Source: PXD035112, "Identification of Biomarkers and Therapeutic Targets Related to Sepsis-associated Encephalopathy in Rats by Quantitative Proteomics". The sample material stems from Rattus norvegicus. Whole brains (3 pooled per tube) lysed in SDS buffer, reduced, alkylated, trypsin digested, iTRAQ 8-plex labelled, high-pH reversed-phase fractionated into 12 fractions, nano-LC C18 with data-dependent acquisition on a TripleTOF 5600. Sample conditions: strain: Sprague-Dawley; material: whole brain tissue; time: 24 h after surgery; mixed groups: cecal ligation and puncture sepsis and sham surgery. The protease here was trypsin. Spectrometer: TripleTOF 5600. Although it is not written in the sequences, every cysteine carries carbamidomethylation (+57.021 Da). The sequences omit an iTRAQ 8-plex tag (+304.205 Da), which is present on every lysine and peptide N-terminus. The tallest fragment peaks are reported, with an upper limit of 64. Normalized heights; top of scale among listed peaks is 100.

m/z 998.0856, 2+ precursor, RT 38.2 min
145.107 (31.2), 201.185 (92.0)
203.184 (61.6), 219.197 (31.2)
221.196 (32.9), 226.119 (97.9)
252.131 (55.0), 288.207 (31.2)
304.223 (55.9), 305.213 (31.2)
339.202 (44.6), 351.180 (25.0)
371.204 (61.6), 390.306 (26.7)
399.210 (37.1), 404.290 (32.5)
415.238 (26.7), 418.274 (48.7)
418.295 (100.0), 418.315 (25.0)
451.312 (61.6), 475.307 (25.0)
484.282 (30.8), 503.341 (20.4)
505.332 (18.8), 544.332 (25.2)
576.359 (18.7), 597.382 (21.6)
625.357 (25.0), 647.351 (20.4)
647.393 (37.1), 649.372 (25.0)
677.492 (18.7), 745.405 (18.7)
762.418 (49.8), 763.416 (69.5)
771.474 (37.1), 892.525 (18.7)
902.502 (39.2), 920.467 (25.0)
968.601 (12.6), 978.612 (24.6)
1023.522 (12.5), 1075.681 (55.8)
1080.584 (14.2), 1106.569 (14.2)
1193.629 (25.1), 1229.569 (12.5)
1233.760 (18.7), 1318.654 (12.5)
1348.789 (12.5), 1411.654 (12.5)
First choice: LTGADGTPPGFLLK
Estimated probability: 99%
Alternative assignments: none close
Modified residues: only the fixed ones | Molecular formula: C78[13C]14H151N21[15N]2O25 | Theoretical neutral mass: 1994.1662 Da | Mass error: -4.8 ppm | Share of listed intensity explained: 31% | Bonds covered: 8 of 13 | Measured neutral mass: 1994.157 Da
Fragment assignments: b1 = 418.30; y1 = 451.31; y7 = 1075.68; int PPG = 252.13; b5 = 762.42; b7-H2O = 902.50; b4 = 647.39; intact tag = 305.21; a1 = 390.31; y6 = 978.61; b3 = 576.36; y3 = 677.49; y9 = 1233.76; y10 = 1348.79